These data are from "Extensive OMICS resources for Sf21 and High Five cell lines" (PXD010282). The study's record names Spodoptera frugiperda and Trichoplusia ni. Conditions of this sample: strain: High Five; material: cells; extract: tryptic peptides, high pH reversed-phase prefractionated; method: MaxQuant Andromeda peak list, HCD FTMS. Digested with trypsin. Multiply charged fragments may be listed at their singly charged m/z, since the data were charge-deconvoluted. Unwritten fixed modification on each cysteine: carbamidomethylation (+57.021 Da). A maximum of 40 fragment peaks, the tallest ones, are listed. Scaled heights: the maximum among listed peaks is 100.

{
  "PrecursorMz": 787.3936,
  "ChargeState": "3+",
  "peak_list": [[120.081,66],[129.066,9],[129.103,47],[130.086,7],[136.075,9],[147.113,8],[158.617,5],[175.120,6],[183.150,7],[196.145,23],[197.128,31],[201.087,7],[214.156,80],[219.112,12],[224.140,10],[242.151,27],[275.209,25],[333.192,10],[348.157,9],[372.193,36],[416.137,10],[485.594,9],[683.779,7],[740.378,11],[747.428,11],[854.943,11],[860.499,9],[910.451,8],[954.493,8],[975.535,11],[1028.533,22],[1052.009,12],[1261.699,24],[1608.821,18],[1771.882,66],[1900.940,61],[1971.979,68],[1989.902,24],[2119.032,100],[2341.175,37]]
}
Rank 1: QIFAEYEAM(ox)TGKDIEETIKK, near certain
Chemical formula: C104H166N24O36S | Monoisotopic mass: 2359.1617 Da | Mass error: -1.2 ppm | Intensity explained: 73% | Species: Trichoplusia ni | Measured neutral mass: 2359.159 Da
Interpreted peaks:
147.113,y1
275.209,y2
747.428,y6
975.535,y8
1261.699,y11
1608.821,y14
1771.882,y15
1900.940,y16
1971.979,y17
2119.032,y18
242.151,b2
129.103,y1-H2O
130.086,y1-NH3
224.140,b2-H2O
372.193,b3-NH3
214.156,a2
201.087,internal AE
219.112,internal FA
348.157,internal FAE
120.081,immonium F
136.075,immonium Y